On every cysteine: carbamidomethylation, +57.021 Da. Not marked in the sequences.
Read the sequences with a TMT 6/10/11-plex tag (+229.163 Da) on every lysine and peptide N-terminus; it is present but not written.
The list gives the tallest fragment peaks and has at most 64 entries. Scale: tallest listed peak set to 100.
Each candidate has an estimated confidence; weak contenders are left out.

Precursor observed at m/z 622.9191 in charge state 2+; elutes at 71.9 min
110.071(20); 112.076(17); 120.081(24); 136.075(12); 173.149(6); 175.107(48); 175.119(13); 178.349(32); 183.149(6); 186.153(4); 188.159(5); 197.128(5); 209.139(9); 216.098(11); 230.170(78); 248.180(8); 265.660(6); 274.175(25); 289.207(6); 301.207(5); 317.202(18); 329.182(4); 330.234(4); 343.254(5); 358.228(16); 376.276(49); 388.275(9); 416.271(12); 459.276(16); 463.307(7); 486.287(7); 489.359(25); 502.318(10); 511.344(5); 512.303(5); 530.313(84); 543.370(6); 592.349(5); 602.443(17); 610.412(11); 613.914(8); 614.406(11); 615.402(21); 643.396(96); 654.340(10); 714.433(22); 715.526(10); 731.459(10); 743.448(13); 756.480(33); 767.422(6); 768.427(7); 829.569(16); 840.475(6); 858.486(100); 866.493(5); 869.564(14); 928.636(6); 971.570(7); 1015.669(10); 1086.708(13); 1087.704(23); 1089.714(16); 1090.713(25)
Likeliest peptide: SVNILLK
Confidence: strong
Close rivals: SVNLLLK - very weak
These differ only by I and L, which have the same mass.
Mods: only the fixed ones
Elemental formula: C52[13C]8H107N11[15N]2O14
Calculated mass: 1243.8270 Da
Mass error: -2.7 ppm
Explained intensity: 46%
Bond coverage: 6 of 6
Peptide ends: one end was not made by the enzyme
Peaks accounted for under the best match: 643.396 (b4); 530.313 (b3); 230.170 (intact tag); 376.276 (y1); 756.480 (b5); 489.359 (y2); 615.402 (a4); 317.202 (b1); 602.443 (y3); 829.569 (y5); 869.564 (b6); 416.271 (b2); 614.406 (precursor-NH3++); 502.318 (a3); 715.526 (y4); 388.275 (a2); 613.914 (precursor-H2O++); 289.207 (a1); 928.636 (y6); 512.303 (b3-H2O)

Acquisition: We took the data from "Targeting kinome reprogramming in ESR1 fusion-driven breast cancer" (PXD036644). The study covers Homo sapiens and Mus musculus. The sample: material: patient-derived xenograft tumor; clinical group: ER-positive breast cancer; fraction: 04. The peptides result from digestion with trypsin. Instrument: LTQ Orbitrap; fragmentation: HCD.